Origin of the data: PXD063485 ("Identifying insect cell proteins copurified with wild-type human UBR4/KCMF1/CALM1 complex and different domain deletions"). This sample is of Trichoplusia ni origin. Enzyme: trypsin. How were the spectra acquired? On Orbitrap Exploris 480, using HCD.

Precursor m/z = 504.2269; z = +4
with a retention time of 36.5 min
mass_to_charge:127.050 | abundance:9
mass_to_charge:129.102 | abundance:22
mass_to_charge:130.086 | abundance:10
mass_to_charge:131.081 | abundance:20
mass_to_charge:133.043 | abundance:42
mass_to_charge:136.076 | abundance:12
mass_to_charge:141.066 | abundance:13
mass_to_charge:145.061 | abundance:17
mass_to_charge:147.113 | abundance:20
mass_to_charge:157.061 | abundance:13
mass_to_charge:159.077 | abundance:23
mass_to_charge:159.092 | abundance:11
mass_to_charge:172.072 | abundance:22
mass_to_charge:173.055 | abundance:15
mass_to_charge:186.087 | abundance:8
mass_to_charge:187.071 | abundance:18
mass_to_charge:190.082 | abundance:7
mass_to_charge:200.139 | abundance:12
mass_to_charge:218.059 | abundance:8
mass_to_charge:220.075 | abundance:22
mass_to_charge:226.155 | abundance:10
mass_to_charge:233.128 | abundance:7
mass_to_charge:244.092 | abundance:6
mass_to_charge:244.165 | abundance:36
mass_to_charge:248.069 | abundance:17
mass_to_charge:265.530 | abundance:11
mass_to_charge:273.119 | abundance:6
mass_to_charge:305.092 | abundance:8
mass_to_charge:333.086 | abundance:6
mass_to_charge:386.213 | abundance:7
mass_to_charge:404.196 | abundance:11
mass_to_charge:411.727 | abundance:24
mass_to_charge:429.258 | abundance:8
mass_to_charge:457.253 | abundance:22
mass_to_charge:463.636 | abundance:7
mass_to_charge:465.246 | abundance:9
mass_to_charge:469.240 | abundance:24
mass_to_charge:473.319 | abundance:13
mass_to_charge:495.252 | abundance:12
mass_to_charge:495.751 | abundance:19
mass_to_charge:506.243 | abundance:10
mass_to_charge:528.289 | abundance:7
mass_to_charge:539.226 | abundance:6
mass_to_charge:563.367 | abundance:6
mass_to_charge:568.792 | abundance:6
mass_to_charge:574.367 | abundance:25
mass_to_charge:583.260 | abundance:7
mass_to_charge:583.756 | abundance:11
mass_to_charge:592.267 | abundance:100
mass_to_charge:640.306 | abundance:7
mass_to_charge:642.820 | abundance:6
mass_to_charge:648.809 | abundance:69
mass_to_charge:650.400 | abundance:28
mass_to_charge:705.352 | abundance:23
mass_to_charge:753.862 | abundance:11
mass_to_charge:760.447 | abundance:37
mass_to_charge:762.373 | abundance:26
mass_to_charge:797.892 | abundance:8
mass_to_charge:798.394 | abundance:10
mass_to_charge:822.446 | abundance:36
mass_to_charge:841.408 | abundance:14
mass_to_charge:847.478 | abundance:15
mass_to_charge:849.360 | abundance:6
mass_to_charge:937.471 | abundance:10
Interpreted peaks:
mz,ion
129.102,y1-H2O
130.086,y1-NH3
133.043,C(cam) immonium
145.061,a2
147.113,y1
173.055,b2
226.155,y2-H2O
244.165,y2
273.119,internal-SAN
305.092,a3
333.086,b3
404.196,y3
506.243,y8^2
583.260,y10-H2O^2
583.756,y10-NH3^2
592.267,y10^2
648.809,y11^2
705.352,y12^2
753.862,y13-NH3^2
762.373,y13^2
797.892,y14^2
798.394,y14^2+i
841.408,y15^2
Peptide: N(deam)GC(cam)SANLIGDRGEHQC(cam)PK - fairly high
Modified residues: deamidation on N1, carbamidomethylation on C3 and carbamidomethylation on C16; Molecular formula: C79H128N28O30S2; Calculated monoisotopic mass: 2012.8793 Da; Precursor error: -0.4 ppm; Intensity explained: 46%; Cleavages seen: 11 of 17; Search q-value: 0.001; Species: Trichoplusia ni; Neutral mass: 2012.878 Da; Order not shown by the fragments: N1-G2, G9-D10, R11-Q15